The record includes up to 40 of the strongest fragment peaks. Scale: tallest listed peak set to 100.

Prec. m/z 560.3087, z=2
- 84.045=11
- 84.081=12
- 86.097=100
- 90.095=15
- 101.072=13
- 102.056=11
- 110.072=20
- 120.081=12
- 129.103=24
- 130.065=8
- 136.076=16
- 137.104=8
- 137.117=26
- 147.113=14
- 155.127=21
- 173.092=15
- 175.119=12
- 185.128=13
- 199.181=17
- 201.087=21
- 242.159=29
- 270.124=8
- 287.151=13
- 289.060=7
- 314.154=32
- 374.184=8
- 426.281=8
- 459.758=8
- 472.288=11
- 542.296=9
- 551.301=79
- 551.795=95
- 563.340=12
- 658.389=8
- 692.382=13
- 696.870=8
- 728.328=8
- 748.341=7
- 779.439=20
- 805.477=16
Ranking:
1) QWLEHAISK(+8.01) (prob. 0.99)
Monoisotopic mass: 1118.5964 Da | Precursor error: +5.8 ppm | Species: Drosophila melanogaster | Neutral mass: 1118.603 Da | Order not shown by the fragments: Q1-L3, A6-I7
Identified fragments:
m/z 84.045: Imm-E-H2O
m/z 86.097: Imm-L/I
m/z 101.072: a1
m/z 102.056: Imm-E
m/z 110.072: Imm-H
m/z 137.117: y1-H2O
m/z 155.127: y1
m/z 185.128: internal AI
m/z 242.159: y2
m/z 287.151: a2
m/z 374.184: b6-H2O++
m/z 426.281: y4
m/z 551.301: p-H2O++
m/z 551.795: p-NH3++
m/z 563.340: y5
m/z 692.382: y6
m/z 748.341: b6-NH3

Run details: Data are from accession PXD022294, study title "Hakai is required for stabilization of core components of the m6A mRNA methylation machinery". Organism of origin: Drosophila melanogaster. The study asks how the E3 ubiquitin ligase Hakai contributes to the m6A mRNA methyltransferase complex in Drosophila S2R+ cells. Proteome analyses compared Hakai-depleted cells with lacZ dsRNA control cells using SILAC forward and reverse label swaps, and label-free proteomes were acquired for control knockdowns. The peptides come from proteins digested with trypsin. Instrument used: Q Exactive Plus. Fragmentation used: HCD.